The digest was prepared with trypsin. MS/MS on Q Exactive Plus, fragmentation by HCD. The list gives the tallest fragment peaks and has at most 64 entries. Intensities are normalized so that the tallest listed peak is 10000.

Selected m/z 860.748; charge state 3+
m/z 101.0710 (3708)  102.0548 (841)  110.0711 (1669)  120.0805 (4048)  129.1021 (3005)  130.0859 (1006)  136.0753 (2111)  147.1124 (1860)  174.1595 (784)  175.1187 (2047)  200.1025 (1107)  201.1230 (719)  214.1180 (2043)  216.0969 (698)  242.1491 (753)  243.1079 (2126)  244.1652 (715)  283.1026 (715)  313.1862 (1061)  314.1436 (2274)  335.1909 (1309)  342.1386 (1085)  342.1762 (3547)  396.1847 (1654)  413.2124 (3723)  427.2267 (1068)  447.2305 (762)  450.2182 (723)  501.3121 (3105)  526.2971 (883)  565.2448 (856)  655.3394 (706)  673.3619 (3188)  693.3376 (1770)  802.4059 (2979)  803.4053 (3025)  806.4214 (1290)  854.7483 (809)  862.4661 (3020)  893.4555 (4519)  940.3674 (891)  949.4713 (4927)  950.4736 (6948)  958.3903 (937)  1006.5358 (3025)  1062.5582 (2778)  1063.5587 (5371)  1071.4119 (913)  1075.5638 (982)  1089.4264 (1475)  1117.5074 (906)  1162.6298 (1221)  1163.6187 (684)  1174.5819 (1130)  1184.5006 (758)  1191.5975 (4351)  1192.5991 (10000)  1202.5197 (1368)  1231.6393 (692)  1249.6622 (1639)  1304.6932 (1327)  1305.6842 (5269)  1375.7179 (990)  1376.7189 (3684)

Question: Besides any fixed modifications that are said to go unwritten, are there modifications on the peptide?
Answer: Nope.

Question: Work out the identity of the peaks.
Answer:
m/z 147.1124: y1 +K
m/z 335.1909: y3 +TS
m/z 450.2182: y4 +D
m/z 565.2448: y5 +D
m/z 693.3376: y6 +K
m/z 806.4214: y7 +L
m/z 893.4555: y8 +S
m/z 447.2305: y8++
m/z 1006.5358: y9 +I
m/z 1162.6298: y11 +GV
m/z 1249.6622: y12 +S
m/z 958.3903: b8
m/z 1089.4264: b9 +M
m/z 1202.5197: b10 +I
m/z 129.1021: y1-H2O
m/z 130.0859: y1-NH3
m/z 1231.6393: y12-H2O
m/z 803.4053: y15-NH3++
m/z 283.1026: b3-H2O
m/z 940.3674: b8-H2O
m/z 1071.4119: b9-H2O
m/z 1184.5006: b10-H2O
m/z 102.0548: a1
m/z 110.0711: immonium H
m/z 136.0753: immonium Y

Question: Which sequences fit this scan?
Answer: EGNDLYHEMIESGVISLKDDTSK 85%

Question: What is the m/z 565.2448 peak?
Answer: m/z 565.2448 is y5: the last 5 residues (DDTSK), charge 1+.